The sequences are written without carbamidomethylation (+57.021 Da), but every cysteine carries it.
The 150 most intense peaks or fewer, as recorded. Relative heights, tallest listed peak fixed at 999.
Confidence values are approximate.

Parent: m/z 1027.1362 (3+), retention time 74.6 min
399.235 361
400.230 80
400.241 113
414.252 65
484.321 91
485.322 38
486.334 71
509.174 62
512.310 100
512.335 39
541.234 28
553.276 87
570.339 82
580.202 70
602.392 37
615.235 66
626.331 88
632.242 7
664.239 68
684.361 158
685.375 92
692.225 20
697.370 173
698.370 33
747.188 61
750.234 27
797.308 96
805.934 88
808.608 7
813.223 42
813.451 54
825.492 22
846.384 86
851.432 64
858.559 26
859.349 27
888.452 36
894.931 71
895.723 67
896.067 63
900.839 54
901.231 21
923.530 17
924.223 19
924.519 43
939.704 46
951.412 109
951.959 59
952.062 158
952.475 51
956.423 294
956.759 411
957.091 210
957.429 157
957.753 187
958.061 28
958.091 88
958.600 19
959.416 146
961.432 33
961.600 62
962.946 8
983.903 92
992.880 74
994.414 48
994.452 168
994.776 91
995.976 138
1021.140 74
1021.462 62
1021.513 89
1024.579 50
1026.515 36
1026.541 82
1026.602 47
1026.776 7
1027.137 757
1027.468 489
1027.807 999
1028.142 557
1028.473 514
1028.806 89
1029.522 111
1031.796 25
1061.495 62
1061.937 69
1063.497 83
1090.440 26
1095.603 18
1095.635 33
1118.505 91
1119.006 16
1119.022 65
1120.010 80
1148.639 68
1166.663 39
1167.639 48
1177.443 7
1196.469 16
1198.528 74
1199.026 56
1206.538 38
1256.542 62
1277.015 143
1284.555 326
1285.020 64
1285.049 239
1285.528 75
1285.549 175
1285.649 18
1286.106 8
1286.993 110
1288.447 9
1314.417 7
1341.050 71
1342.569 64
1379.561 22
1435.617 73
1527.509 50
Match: VLWLGDCDMSDSSCSSLAATLLANHSLR (90%)
Modifications: only the fixed ones
Monoisotopic mass: 3078.4209 Da
Precursor error: -11.1 ppm
Order not fixed by the main ion series: V1-L2, G5-D6, D11-S12, S13-L17, N24-R28
Fragment annotation:
399.235  b3
400.241  b3 M+1
484.321  a4
485.322  a4 M+1
512.310  b4
626.331  y5
684.361  b6
697.370  y6
698.370  y6 M+1
923.530  y8
951.959  y18++
956.423  y26+++
956.759  y26+++ M+1
957.091  y26+++ M+2
957.429  y26+++ M+3
959.416  b8
1021.140  precursor-H2O+++
1021.462  precursor-NH3+++
1024.579  y9
1027.137  precursor+++
1027.468  precursor+++ M+1
1027.807  precursor+++ M+2
1028.142  precursor+++ M+3
1090.440  b9
1095.635  y10
1118.505  y21++
1119.006  y21++ M+1
1148.639  y11-H2O
1166.663  y11
1198.528  y22++
1199.026  y22++ M+1
1284.555  y24++
1285.049  y24++ M+1
1285.549  y24++ M+2
1379.561  b12

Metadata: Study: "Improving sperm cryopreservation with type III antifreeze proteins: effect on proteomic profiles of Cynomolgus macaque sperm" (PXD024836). The digesting enzyme was trypsin. Tandem mass spectra were obtained on timsTOF Pro.